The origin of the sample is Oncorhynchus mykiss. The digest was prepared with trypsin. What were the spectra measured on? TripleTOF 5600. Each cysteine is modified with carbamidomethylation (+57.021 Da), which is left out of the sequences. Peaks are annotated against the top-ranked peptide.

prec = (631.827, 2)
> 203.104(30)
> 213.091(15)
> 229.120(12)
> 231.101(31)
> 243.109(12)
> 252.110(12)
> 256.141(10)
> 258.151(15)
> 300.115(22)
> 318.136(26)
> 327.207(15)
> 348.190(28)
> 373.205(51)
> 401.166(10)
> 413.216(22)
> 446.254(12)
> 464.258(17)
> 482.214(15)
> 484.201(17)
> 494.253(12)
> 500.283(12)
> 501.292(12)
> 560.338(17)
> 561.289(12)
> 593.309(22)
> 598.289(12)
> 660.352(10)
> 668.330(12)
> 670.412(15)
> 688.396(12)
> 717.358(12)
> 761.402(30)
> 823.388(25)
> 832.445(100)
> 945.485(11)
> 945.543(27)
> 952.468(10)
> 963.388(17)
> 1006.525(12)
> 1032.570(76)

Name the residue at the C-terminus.
Lysine [K].

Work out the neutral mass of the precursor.
M = (m/z − 1.00728) × 2 = 1261.639 Da.

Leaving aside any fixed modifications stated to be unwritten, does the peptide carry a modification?
No.

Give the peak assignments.
446.254 y4 | 561.289 y5 | 660.352 y6 | 761.402 y7 | 832.445 y8 | 945.543 y9 | 1032.570 y10 | 231.101 b2 | 318.136 b3 | 464.258 y9-18^2 | 213.091 b2-18 | 300.115 b3-18 | 203.104 a2 | 401.166 int VDDA

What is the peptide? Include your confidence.
TESIATVDDAIK
Chance of being right: 99%
Other contenders: none found

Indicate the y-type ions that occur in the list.
y4, y5, y6, y7, y8, y9 and y10.

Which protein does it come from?
EPS8 signaling adaptor L2 (A0A8C7S0X0), residues 245 to 256 (not unique: other genes encoding it, 3).

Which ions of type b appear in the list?
b2 and b3.